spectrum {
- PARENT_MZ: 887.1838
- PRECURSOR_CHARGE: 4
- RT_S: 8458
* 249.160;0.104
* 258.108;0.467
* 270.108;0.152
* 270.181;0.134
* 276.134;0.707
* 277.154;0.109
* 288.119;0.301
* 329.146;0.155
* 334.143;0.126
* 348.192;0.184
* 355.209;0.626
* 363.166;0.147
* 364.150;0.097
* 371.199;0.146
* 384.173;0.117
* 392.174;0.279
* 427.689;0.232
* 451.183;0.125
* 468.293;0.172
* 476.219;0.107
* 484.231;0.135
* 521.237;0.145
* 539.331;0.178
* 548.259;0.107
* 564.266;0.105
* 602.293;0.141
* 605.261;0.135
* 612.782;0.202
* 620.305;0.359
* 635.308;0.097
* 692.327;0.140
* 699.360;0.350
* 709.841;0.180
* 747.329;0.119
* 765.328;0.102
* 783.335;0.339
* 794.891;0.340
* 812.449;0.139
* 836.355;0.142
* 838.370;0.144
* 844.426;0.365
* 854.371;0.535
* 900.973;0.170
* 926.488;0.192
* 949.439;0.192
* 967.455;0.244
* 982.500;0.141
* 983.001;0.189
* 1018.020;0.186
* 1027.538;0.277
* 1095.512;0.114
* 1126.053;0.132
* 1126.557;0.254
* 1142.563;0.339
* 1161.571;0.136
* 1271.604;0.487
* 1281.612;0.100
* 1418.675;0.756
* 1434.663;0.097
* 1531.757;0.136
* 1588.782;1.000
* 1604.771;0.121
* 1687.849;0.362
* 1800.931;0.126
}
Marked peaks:
- 249.160: internal YL-28
- 258.108: internal QE
- 270.108: internal EAS-18
- 270.181: internal LVG
- 276.134: b2
- 277.154: internal YL
- 288.119: internal EAS
- 329.146: internal QEA
- 334.143: internal AVM(diox)
- 348.192: internal AYL
- 355.209: y3
- 363.166: b3
- 364.150: internal EAY
- 451.183: internal SEAY
- 468.293: y4
- 476.219: internal M(diox)ALQ
- 521.237: b5
- 539.331: y5
- 602.293: b6-18
- 620.305: b6
- 699.360: y6
- 709.841: y12^2
- 765.328: b7-18
- 783.335: b7
- 794.891: y14^2
- 812.449: y7
- 836.355: b8-18
- 844.426: y15^2
- 854.371: b8
- 900.973: y16^2
- 926.488: y8
- 949.439: b9-18
- 967.455: b9
- 982.500: y17^2
- 983.001: y17^2+i
- 1018.020: y18^2
- 1027.538: y9
- 1095.512: b10
- 1126.053: y20^2
- 1126.557: y20^2+i
- 1142.563: y10
- 1161.571: y21^2
- 1271.604: y11
- 1281.612: y23-17^2
- 1418.675: y12
- 1531.757: y13
- 1588.782: y14
- 1687.849: y15
- 1800.931: y16
Proposed peptide: FQSSAVM(diox)ALQEASEAYLVGLFEDTNLC(cam)AIHAK
Est. probability: 90%
PTMs: dioxidation on M7 and carbamidomethylation on C27; Precursor mass error: +5.8 ppm; Cleavages seen: 26 of 31; Organism: Homo sapiens; Order not shown by the fragments: F1-Q2, S4-A5, S13-E14, H30-K32

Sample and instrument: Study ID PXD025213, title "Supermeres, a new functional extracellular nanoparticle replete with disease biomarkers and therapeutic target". The sample comes from Homo sapiens. Proteins were cut into peptides with trypsin. Mass spectrometer Q Exactive Plus, fragmentation HCD.